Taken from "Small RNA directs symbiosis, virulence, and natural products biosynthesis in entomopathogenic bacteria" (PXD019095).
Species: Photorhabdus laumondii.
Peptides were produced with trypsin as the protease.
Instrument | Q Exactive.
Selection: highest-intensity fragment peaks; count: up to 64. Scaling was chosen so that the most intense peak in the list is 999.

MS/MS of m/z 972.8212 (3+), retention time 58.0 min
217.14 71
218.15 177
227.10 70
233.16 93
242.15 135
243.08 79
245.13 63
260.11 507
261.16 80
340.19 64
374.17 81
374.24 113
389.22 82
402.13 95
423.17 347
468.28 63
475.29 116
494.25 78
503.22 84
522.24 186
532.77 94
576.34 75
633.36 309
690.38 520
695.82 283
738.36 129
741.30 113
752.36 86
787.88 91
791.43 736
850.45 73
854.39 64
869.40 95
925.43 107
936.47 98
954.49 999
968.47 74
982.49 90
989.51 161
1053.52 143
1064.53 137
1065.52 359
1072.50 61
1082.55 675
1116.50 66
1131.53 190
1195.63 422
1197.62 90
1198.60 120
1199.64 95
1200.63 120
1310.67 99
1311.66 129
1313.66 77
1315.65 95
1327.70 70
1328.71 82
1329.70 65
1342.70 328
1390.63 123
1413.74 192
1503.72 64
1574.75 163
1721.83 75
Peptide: MQYVKPEIN[+0.9840]GNDLAFLQYTGGTTGVAK
Probability correct: 80%
Close rivals: MQYVKPEINGN[+0.9840]DLAFLQYTGGTTGVAK [15%]
Observed mass: 2915.442 Da
Peak annotations (first sequence): 218.15 y2 | 374.24 y4 | 475.29 y5 | 576.34 y6 | 633.36 y7 | 690.38 y8 | 791.43 y9 | 954.49 y10 | 1082.55 y11 | 1195.63 y12 | 1342.70 y13 | 1413.74 y14 | 260.11 b2 | 423.17 b3 | 522.24 b4 | 989.51 b8 | 1390.63 b12 | 695.82 b12^2 | 1503.72 b13 | 752.36 b13^2 | 1574.75 b14 | 787.88 b14^2 | 1721.83 b15 | 936.47 y10-18 | 1064.53 y11-18 | 1065.52 y11-17 | 532.77 y11-18^2 | 243.08 b2-17 | 494.25 a4 | 227.10 int. PE | 233.16 int. FL-28 | 242.15 int. LQ | 261.16 int. FL | 340.19 int. PEI | 389.22 int. FLQ | 402.13 int. N[+0.9840]GND | 468.28 int. KPEI